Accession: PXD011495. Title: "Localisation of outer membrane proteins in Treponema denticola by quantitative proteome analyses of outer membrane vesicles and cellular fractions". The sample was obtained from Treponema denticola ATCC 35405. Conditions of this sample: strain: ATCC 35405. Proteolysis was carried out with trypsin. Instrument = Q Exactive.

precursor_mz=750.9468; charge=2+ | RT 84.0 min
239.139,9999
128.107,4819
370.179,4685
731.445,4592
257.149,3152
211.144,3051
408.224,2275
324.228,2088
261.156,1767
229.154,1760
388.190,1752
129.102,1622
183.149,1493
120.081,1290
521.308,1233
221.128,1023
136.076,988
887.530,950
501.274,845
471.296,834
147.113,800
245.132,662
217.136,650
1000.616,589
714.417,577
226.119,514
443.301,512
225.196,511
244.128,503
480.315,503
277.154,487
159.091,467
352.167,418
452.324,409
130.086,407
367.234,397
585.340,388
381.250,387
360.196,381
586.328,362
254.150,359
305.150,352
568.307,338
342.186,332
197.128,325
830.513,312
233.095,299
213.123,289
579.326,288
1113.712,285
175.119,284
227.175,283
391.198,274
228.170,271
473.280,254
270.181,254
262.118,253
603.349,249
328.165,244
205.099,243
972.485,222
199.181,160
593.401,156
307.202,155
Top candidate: [+42.0106]-ITMLLGVPLLFNK (0.90)
Modified residues: acetylation on the N-terminus; Formula: C72H121N15O17S; Monoisotopic mass: 1499.8786 Da; Precursor mass error: +0.3 ppm; Explained intensity: 85%; Bond coverage: 10 of 12; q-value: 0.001; Organism: Treponema denticola; Observed mass: 1499.879 Da; Order not shown by the fragments: I1-T2, P8-L9
Identified fragments: 120.08: imm. F, 128.11: a1, 129.10: y1-H2O, 130.09: y1-NH3, 147.11: y1, 183.15: internal-PL-CO, 197.13: internal-VP, 199.18: internal-LL-CO, 205.10: internal-TM-CO, 211.14: internal-PL, 217.14: internal-ML-CO, 227.18: internal-LL, 229.15: a2, 233.10: internal-TM, 239.14: b2-H2O, 244.13: y2-NH3, 245.13: internal-ML, 254.15: internal-GVP, 257.15: b2, 261.16: y2, 262.12: internal-FN, 270.18: internal-LGV, 324.23: internal-PLL, 360.20: a3, 367.23: internal-LGVP, 370.18: b3-H2O, 388.19: b3, 391.20: y3-NH3, 408.22: y3, 471.30: internal-PLLF, 473.28: a4, 501.27: b4, 521.31: y4, 585.34: internal-PLLFN, 714.42: y6-NH3, 731.45: y6, 830.51: y7, 887.53: y8, 1000.62: y9, 1113.71: y10